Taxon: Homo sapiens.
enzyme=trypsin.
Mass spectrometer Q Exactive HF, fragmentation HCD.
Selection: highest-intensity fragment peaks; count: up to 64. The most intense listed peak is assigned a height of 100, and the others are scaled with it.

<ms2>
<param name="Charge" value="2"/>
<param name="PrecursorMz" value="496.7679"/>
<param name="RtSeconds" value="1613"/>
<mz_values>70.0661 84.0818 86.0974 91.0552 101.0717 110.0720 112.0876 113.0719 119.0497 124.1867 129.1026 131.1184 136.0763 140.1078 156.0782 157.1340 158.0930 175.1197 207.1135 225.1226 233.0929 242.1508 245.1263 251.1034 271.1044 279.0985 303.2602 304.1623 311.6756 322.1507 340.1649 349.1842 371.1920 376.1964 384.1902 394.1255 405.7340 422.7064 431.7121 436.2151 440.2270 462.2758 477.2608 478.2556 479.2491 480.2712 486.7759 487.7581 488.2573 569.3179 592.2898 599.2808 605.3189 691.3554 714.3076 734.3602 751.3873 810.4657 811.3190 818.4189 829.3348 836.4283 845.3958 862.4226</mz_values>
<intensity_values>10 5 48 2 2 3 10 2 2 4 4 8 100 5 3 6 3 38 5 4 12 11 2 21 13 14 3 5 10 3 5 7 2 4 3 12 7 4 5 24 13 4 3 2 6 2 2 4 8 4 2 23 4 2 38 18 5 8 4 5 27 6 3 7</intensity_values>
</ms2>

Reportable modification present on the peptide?
No.

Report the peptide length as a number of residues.
The peptide is 7 residues long.

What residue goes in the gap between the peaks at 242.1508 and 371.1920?
Gap of 129.0412 observed, consistent with residue mass 129.0426 for glutamate (E).

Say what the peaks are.
ion	m/z
y1 +R	175.1197
y4++ +QYR	311.6756
y5 +E	751.3873
y5++	376.1964
y6++ +Q	440.2270
b2 +IQ	242.1508
b3 +E	371.1920
b6 +QYR	818.4189
y1-NH3	158.0930
y3-NH3	477.2608
y4-NH3	605.3189
y5-NH3	734.3602
y6-NH3	862.4226
y6-NH3++	431.7121
b2-NH3	225.1226
precursor-NH3++	488.2573
L/I immonium	86.0974
Q immonium	101.0717
R-NH3 immonium	112.0876
Y immonium	136.0763

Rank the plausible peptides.
1. IQEQYRR	highly likely

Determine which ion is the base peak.
m/z 136.0763, ion Y immonium, the immonium ion of tyrosine.

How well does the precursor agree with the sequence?
The expected m/z is 496.7672, making the error +1.3 ppm.

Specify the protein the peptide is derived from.
Ferrochelatase, mitochondrial (FECH, P22830), residues 119 to 125.

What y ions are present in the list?
y1, y4, y5 and y6.